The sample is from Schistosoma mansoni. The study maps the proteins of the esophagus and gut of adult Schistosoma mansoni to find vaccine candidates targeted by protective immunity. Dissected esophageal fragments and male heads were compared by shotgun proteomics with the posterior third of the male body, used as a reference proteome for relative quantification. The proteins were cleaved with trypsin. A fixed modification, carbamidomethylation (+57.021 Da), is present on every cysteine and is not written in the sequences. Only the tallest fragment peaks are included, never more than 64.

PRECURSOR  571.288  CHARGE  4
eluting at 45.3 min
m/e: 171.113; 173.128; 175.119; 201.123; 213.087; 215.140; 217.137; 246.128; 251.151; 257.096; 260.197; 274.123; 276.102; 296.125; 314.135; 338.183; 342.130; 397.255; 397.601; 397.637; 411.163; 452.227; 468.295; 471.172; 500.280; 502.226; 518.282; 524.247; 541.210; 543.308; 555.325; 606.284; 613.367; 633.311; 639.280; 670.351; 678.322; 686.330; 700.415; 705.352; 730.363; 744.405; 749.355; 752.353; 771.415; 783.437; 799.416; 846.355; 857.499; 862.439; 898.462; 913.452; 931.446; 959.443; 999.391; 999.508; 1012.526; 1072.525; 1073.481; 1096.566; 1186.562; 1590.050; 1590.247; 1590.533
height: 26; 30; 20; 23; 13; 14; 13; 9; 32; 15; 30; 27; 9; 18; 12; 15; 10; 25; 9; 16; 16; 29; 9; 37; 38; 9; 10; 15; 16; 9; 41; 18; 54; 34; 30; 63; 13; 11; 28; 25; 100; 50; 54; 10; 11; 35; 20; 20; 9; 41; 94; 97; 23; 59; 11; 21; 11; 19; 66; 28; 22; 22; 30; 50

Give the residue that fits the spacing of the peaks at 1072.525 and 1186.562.
That is a gap of 114.037, so it matches asparagine (N) (residue mass 114.043).

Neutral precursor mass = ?
In daltons, 2281.123, from (m/z − 1.00728) × 4.

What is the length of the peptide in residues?
It contains 20 residues.

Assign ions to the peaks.
  260.197 y2
  397.255 y3
  468.295 y4
  555.325 y5
  670.351 y6
  783.437 y7
  898.462 y8
  999.508 y9
  1096.566 y10
  274.123 b2
  959.443 b8
  1072.525 b9
  1186.562 b10
  633.311 b11-H2O^2
  246.128 a2
  931.446 a8
  296.125 int(PTD-H2O)
  314.135 int(PTD)
  411.163 int(DSAH)

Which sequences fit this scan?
{"ICGPDRPYINPTDLDSAHLK": 0.99}

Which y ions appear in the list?
y2, y3, y4, y5, y6, y7, y8, y9 and y10.